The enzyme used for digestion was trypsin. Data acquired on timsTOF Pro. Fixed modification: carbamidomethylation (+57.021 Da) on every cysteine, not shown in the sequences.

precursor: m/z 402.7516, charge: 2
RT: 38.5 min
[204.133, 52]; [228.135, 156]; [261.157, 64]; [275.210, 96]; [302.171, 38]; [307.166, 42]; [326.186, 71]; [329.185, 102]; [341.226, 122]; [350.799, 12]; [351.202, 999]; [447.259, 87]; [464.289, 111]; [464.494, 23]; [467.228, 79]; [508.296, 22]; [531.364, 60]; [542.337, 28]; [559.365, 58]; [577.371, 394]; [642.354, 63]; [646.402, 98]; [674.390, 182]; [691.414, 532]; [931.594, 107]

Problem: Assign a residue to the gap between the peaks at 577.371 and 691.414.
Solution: A gap of 114.043 fits asparagine (N), residue mass 114.043.

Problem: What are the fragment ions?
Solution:
y3 351.20
y6 691.41
y5 577.37
y6-17 674.39
b2 228.14
y4 464.29
y4-17 447.26
y2 204.13

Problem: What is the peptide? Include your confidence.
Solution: LNLIFGK
Estimated confidence: 99%

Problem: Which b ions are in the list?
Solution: b2.

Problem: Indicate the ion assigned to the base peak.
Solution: At m/z 351.202: y3, corresponding to the last 3 residues (FGK), charge 1+.